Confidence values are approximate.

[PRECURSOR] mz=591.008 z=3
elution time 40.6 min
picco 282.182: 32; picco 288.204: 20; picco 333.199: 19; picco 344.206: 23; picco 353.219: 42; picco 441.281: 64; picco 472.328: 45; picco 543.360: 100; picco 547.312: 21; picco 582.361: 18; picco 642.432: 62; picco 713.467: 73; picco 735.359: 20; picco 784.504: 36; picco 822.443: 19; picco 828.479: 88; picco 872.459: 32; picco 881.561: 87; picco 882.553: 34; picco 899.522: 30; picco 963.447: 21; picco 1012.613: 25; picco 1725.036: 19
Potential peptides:
* LTLEGFAGTPAAVAALLR: 0.90
Formula: C81H135N21O23
Theoretical neutral mass: 1770.0040 Da
Backbone bonds with an ion: 7 of 17
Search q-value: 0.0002
Neutral mass: 1770.002 Da
Order not shown by the fragments: L1-T9, A15-L16, L17-R18
Peak labels:
mz,ion
288.20,y2
472.33,y4
543.36,y5
642.43,y6
713.47,y7
784.50,y8
881.56,y9
441.28,y9++
872.46,b9-H2O

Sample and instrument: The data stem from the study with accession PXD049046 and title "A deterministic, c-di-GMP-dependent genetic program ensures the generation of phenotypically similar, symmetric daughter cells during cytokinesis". The sample was obtained from Myxococcus xanthus. Experimental condition: material: cells; treatment: biotin 100 µM and cephalexin 35 µg/ml; time: 4 h; medium: 1% CTT liquid medium; extract: streptavidin enrichment of biotinylated proteins, on-bead tryptic digest. Protein digestion was performed with trypsin. Acquisition details: instrument Orbitrap Exploris 480, fragmentation HCD.